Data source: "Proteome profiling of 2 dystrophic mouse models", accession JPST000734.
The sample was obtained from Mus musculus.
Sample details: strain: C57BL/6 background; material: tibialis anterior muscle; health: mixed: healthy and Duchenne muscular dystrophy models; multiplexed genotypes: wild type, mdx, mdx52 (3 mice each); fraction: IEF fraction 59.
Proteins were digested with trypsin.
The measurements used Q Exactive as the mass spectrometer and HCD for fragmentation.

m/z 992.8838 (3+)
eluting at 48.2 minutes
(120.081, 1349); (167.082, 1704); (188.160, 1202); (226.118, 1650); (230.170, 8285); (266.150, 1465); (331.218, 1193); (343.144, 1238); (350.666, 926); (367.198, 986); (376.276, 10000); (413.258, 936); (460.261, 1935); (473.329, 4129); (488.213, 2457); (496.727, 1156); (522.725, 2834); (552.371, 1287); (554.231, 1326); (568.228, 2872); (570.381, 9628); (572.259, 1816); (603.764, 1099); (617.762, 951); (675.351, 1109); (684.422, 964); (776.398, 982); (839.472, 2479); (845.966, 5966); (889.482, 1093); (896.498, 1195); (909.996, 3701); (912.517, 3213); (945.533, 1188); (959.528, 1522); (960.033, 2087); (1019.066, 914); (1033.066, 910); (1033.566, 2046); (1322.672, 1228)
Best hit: (tmt)-TESGATLTVK(tmt)EDQVFPMNPPK(tmt)
Probability correct: 0.99
Chemical formula: C124[13C]12H221N28[15N]3O40S; Monoisotopic mass: 2975.6246 Da; Backbone bonds with an ion: 13 of 20; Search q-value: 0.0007; Taxon: Mus musculus; Neutral mass: 2975.630 Da; Order taken from the database: S3-A5, T8-D12, P16-M17
Fragment assignments: y1 at 376.276, y2 at 473.329, y3 at 570.381, y4 at 684.422, y6 at 912.517, b1 at 331.218, b2 at 460.261, b5 at 675.351, b6 at 776.398, b7 at 889.482, b12++ at 845.966, b13++ at 909.996, b14++ at 959.528, b15++ at 1033.066, y3-H2O at 552.371, PMN internal at 343.144, F immonium at 120.081, intact tag at 230.170, b14++ isotope at 960.033, b15++ isotope at 1033.566